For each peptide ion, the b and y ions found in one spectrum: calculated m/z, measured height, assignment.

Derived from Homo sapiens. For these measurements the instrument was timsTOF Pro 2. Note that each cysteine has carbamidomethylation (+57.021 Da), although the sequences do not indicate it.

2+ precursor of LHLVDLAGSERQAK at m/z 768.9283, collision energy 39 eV
251.150	93	b2
364.234	85	b3
463.303	73	b4
502.310	46	y4
578.330	46	b5
631.352	72	y5
691.414	66	b6
762.451	41	b7
775.406	74	y7
846.443	100	y8
959.527	51	y9
1074.554	76	y10
1173.622	16	y11
1286.706	51	y12

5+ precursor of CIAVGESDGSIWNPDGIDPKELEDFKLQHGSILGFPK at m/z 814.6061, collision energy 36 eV
274.122	97	b2
345.159	100	b3
444.228	55	b4
501.249	84	b5
542.301	49	y10(2+)
630.292	75	b6
717.324	50	b7
736.425	90	y13(2+)
793.938	60	y14(2+)
818.477	33	y8
832.351	24	b8
889.372	40	b9
915.001	22	y16(2+)
955.536	78	y9
976.404	60	b10
979.523	62	y17(2+)
1089.488	45	b11
1092.097	65	y19(2+)
1149.610	29	y20(2+)
1196.679	59	y11
1234.663	29	y22(2+)
1275.567	34	b12
1292.176	50	y23(2+)
1324.774	25	y12
1340.703	22	y24(2+)
1389.610	59	b13

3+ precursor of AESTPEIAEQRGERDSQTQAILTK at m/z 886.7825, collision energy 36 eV
389.167	39	b4
615.262	21	b6
695.370	100	y12(2+)
728.346	36	b7
835.392	49	b15(2+)
989.563	36	y9
993.462	44	b18(2+)
1056.484	30	b10
1093.009	49	b20(2+)
1206.094	35	b22(2+)

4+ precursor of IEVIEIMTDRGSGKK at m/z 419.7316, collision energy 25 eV
243.134	62	b2
424.733	100	y8(2+)
490.253	97	y9(2+)
546.795	88	y10(2+)
747.411	7	y7
848.458	31	y8

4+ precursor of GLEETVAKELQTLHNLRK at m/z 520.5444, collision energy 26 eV
505.299	34	y8(2+)
530.341	40	y4
561.841	65	y9(2+)
626.362	100	y10(2+)
667.400	49	y5
725.928	82	y12(2+)
775.462	99	y13(2+)
825.986	88	y14(2+)

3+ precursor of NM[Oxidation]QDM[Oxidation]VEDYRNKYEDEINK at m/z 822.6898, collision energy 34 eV
374.240	15	y3
503.282	48	y4
505.171	66	b4
736.362	72	y11(2+)
747.352	41	y6
858.397	45	y13(2+)
907.931	66	y14(2+)
982.393	67	b15(2+)
995.344	83	b8
1038.963	100	y16(2+)
1046.915	64	b16(2+)
1102.992	73	y17(2+)

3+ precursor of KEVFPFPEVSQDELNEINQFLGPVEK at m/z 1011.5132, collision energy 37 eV
258.145	31	b2
276.155	23	y2
357.213	28	b3
375.224	23	y3
395.229	27	y7(2+)
472.277	71	y4
504.282	74	b4
529.298	100	y5
537.287	8	b9(2+)
572.822	30	y10(2+)
580.803	40	b10(2+)
601.334	17	b5
642.382	95	y6
694.364	29	y12(2+)
702.346	31	b12(2+)
748.403	79	b6
750.906	42	y13(2+)
766.867	35	b13(2+)
789.451	42	y7
815.428	38	y14(2+)
823.409	38	b14(2+)
872.941	26	y15(2+)
880.430	29	b15(2+)
917.509	39	y8
936.971	19	y16(2+)
944.952	78	b16(2+)
974.498	7	b8
980.487	27	y17(2+)
1001.494	45	b17(2+)
1030.021	25	y18(2+)
1031.552	69	y9
1058.515	32	b18(2+)
1073.567	28	b9
1094.542	24	y19(2+)
1122.545	40	b19(2+)
1143.068	29	y20(2+)
1144.636	40	y10
1196.079	33	b20(2+)
1252.621	30	b21(2+)
1265.129	24	y22(2+)
1273.679	25	y11
1281.132	34	b22(2+)
1288.657	17	b11
1338.663	27	y23(2+)
1379.192	37	b24(2+)
1387.722	19	y12
1403.684	29	b12
1443.714	29	b25(2+)
1500.806	7	y13
1645.811	39	b14

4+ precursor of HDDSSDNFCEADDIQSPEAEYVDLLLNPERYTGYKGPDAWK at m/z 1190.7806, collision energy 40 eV
404.229	80	y3
754.747	51	b13(2+)
811.289	78	b14(2+)
875.318	100	b15(2+)
918.834	50	b16(2+)
1078.353	58	b9
1506.243	47	y26(2+)
1570.765	36	y13

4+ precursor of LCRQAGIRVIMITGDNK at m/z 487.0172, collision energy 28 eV
261.156	33	y2
433.204	100	y4
478.266	41	b8(2+)
534.252	36	y5
584.343	63	b10(2+)
647.336	32	y6
649.863	76	b11(2+)
706.405	49	b12(2+)
785.439	47	b14(2+)
1167.678	23	b10